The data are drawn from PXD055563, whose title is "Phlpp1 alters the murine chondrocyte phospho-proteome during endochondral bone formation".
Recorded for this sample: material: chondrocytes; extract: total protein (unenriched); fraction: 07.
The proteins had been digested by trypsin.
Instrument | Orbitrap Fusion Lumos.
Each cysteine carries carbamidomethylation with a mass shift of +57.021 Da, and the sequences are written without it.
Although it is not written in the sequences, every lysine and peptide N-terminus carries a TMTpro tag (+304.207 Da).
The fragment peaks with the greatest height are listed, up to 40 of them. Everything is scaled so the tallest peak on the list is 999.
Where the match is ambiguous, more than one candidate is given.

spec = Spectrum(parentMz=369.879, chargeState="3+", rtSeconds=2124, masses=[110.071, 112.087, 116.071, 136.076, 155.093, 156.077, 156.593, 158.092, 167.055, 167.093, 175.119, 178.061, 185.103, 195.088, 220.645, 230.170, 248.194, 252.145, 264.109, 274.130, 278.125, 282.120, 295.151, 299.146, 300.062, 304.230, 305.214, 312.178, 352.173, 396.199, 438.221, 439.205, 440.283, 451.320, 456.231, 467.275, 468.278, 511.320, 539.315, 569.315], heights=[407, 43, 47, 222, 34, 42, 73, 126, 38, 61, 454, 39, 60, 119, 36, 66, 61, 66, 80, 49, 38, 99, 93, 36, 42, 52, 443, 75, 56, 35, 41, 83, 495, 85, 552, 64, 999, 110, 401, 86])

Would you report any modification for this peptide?
No.

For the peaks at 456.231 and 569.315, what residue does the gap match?
Taking the difference yields 113.084, in agreement with leucine or isoleucine (L/I), residue mass 113.084.

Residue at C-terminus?
R = arginine.

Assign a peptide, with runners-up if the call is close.
YALSGHR
Probability correct: 99%

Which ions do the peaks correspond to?
ion	m/z
H immonium	110.071
R-NH3 immonium	112.087
Y immonium	136.076
y2^2	156.593
y1-NH3	158.092
internal-GH-CO	167.093
y1	175.119
y3^2	185.103
internal-GH	195.088
internal-SGH-H2O	264.109
internal-SGH	282.120
y2-NH3	295.151
whole tag	305.214
y2	312.178
y3-NH3	352.173
y4-H2O	438.221
y4-NH3	439.205
a1	440.283
y4	456.231
b1	468.278
a2	511.320
b2	539.315
y5	569.315